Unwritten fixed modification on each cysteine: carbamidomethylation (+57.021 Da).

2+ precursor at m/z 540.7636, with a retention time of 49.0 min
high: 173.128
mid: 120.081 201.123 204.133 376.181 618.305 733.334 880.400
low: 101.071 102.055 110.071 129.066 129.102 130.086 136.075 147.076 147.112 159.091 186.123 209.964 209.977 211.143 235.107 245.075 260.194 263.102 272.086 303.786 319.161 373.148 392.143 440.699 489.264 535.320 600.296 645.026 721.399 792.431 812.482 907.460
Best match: SLFDEIGDGK
Confidence in the match: very strong, 99%
Modifications: none; Bond coverage: 8 of 9; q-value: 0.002; Protein match: Myosin-2 essential light chain-like (LOC116306524, A0A6P8J4P7)
Peak assignments: 147.112 is y1, 204.133 is y2, 319.161 is y3, 376.181 is y4, 489.264 is y5, 618.305 is y6, 733.334 is y7, 880.400 is y8, 440.699 is y8++, 201.123 is b2, 129.102 is y1-H2O, 130.086 is y1-NH3, 186.123 is y2-H2O, 600.296 is y6-H2O, 173.128 is a2, 235.107 is internal FD-CO, 245.075 is internal DE, 263.102 is internal FD, 392.143 is internal FDE, 102.055 is immonium E, 120.081 is immonium F

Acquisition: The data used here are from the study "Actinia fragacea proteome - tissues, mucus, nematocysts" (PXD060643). Species of origin: Actinia fragacea. The sample: extract: SDT buffer protein extract, trypsin digest. Digested with trypsin. The spectra come from Q Exactive HF, and fragmentation was by HCD.